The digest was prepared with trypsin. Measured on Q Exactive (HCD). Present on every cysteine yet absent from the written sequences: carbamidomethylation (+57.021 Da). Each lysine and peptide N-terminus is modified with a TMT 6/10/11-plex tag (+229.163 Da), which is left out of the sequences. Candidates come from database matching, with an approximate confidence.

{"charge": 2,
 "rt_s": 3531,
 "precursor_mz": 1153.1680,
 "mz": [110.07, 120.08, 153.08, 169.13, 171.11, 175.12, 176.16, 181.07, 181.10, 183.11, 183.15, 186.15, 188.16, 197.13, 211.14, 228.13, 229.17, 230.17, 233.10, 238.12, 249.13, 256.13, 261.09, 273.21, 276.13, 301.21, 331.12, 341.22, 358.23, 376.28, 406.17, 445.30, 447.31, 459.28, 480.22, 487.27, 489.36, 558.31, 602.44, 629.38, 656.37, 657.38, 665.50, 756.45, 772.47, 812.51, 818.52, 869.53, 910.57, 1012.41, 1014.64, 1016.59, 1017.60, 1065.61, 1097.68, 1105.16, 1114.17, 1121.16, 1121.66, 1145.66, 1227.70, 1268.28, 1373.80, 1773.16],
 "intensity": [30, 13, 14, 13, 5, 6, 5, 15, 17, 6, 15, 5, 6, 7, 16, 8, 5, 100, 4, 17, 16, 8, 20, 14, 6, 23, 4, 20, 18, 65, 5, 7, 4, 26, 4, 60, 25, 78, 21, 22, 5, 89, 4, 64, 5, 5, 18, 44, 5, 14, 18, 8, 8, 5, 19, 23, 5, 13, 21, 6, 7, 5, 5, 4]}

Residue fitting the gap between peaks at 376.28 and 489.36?
With a residue mass of 113.08, leucine or isoleucine (L/I) matches the gap of 113.08.

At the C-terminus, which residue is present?
Lysine (K).

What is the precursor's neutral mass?
In daltons, 2304.321, from (m/z − 1.00728) × 2.

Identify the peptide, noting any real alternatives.
  AGEAVVLFQM[Oxidation]PVSELLK | confident, 99%

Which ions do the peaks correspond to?
y(1) +K: 376.28
y(2) +L: 489.36
y(3) +L: 602.44
y(5) +SE: 818.52
y(7) +PV: 1014.64
b(1) +A: 301.21
b(2) +G: 358.23
b(3) +E: 487.27
b(4) +A: 558.31
b(5) +V: 657.38
b(6) +V: 756.45
b(7) +L: 869.53
b(8) +F: 1016.59
y(8)-CH4SO: 1097.68
a(1): 273.21
a(3): 459.28
a(5): 629.38
precursor-CH4SO^2+: 1121.16
internal PV-CO: 169.13
internal AV: 171.11
internal PV: 197.13
internal FQ: 276.13
immonium F: 120.08
cleaved tag: 230.17
b(8) isotope: 1017.60
precursor-CH4SO^2+ isotope: 1121.66

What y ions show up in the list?
y1, y2, y3, y5 and y7.